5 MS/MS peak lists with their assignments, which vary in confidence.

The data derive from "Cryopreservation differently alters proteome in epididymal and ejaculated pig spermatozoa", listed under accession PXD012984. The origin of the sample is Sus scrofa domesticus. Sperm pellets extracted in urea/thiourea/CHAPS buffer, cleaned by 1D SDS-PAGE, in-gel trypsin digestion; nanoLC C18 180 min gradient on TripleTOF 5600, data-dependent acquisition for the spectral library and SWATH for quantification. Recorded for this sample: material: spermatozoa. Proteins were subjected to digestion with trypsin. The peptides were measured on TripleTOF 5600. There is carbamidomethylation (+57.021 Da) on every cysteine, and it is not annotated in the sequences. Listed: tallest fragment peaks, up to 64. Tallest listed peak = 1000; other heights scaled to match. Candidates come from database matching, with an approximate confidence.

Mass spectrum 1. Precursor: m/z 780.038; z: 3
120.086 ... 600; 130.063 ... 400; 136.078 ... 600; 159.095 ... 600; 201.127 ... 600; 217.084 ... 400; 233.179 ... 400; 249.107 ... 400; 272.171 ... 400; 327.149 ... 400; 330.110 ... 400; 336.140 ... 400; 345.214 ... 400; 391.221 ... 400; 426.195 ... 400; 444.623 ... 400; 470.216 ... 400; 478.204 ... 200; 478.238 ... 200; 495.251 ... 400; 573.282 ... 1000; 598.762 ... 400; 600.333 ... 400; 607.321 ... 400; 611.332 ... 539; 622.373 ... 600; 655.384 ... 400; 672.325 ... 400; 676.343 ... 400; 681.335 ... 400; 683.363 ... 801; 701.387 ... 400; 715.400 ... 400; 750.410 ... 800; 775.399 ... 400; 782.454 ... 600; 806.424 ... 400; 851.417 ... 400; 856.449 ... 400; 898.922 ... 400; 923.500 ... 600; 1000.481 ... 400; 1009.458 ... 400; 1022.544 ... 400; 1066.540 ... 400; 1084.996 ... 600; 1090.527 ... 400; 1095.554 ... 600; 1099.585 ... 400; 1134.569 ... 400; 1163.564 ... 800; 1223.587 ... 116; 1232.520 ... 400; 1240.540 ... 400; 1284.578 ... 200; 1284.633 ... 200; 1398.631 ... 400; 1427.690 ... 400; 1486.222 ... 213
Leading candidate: no confident match
Observed mass: 2337.092 Da

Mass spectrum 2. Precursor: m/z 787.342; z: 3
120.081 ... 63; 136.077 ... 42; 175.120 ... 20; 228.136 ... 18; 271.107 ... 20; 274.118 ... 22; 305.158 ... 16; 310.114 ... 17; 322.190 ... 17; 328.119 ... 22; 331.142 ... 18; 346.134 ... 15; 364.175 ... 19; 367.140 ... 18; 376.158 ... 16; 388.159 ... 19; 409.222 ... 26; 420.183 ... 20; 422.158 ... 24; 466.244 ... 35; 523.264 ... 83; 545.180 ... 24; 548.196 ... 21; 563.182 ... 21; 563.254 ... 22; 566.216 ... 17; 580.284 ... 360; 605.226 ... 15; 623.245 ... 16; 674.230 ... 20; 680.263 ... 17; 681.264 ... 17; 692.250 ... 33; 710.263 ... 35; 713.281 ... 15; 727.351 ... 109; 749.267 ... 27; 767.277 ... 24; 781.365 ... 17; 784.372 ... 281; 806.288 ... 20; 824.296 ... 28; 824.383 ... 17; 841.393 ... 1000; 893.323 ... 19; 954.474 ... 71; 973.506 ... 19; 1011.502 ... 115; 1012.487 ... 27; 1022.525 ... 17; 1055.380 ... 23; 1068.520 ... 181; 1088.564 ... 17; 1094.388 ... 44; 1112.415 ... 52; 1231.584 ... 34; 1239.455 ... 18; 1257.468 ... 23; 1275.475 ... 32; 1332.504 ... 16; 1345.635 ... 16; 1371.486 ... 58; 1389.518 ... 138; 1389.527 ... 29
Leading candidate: no peptide assigned
Observed mass: 2359.004 Da

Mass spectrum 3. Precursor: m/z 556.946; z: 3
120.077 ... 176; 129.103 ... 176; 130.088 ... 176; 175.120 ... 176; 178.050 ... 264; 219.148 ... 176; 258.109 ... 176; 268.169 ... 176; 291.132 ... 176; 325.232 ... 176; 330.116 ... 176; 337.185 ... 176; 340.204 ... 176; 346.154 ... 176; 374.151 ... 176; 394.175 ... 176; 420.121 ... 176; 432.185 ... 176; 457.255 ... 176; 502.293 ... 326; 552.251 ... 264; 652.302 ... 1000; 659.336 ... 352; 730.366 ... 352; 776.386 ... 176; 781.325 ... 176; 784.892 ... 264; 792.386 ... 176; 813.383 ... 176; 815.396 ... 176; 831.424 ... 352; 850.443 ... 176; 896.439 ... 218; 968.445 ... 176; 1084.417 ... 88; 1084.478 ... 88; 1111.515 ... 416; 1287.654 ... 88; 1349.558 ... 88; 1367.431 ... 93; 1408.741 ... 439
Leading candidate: unassigned
Observed mass: 1667.816 Da

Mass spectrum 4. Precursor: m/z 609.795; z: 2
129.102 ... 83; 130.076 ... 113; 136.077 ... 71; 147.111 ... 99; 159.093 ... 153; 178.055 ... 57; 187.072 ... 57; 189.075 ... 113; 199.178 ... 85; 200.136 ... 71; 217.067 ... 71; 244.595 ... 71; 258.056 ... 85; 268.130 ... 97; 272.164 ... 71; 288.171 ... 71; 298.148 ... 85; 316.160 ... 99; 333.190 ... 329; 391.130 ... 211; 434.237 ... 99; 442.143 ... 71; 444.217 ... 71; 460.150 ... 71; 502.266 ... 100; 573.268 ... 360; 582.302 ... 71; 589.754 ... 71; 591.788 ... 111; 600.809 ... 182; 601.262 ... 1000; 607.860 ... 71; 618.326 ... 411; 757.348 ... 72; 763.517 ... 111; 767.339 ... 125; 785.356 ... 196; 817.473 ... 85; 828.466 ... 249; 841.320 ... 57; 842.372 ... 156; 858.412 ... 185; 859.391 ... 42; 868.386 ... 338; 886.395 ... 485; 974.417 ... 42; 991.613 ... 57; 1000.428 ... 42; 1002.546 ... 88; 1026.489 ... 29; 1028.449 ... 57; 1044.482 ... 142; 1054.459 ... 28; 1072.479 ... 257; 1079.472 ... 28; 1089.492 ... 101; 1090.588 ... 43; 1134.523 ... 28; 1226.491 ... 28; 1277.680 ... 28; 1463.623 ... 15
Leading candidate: no peptide assigned
Observed mass: 1217.575 Da

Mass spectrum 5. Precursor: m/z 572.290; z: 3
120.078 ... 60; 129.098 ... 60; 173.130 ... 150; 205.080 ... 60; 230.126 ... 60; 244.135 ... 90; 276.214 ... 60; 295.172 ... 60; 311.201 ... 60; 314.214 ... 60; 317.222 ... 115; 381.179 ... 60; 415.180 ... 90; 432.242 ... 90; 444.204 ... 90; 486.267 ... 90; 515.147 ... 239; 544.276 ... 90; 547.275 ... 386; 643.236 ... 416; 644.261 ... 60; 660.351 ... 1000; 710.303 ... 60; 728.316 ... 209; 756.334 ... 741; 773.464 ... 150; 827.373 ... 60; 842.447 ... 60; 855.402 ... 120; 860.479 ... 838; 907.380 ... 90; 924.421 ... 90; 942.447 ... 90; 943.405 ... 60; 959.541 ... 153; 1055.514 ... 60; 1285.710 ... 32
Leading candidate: RGSDPGWLWLWWR
Reliability: 25%
Next best: none found
Observed mass: 1713.848 Da
Peak annotations: 660.351 y(4), 756.334 b(7), 547.275 y(3), 959.541 y(6), 1055.514 b(9)